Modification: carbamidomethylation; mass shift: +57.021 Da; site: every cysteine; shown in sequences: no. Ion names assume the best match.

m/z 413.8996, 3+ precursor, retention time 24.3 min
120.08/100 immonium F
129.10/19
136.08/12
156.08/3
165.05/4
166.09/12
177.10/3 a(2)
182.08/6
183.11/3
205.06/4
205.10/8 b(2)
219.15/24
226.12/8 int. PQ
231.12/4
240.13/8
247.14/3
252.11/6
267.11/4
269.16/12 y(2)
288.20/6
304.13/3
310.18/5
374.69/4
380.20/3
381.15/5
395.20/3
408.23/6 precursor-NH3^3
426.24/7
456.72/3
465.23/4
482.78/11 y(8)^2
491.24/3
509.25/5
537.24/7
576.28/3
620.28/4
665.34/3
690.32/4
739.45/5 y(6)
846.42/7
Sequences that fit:
* FGAPQKDVKHL (80%)
* anything else (20%)

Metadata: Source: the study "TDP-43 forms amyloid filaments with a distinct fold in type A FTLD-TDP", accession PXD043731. Biological source: Homo sapiens. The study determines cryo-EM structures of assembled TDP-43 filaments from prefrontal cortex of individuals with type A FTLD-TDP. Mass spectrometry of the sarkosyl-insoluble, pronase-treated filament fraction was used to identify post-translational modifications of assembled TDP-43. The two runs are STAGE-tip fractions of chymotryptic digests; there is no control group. For digestion, chymotrypsin was used. Instrument: Orbitrap Eclipse; fragmentation: HCD.